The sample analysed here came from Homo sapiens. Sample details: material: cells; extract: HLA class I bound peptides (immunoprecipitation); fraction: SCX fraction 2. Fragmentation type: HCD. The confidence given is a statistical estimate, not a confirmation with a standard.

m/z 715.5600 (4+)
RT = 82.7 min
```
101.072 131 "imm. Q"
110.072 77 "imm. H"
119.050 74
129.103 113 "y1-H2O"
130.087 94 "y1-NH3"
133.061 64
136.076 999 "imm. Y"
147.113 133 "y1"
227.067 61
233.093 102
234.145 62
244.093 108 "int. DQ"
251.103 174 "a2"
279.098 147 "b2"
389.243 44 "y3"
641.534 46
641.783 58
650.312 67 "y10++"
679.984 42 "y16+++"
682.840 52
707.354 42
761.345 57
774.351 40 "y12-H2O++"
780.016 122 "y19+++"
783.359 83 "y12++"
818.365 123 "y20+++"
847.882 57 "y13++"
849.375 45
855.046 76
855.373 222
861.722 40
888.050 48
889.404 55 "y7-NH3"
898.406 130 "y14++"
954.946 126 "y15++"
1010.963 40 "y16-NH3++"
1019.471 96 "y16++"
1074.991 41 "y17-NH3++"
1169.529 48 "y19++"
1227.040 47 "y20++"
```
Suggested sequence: YDQDGDQELTEHEHQQMRDDLEK - very strong
Calculated monoisotopic mass: 2858.2049 Da
Matched intensity: 75%
Bond coverage: 11 of 22
Protein's organism: Homo sapiens
Neutral mass: 2858.211 Da
Order taken from the database: Y1-D2, G5-Q7, H12-E13, H14-D20, L21-E22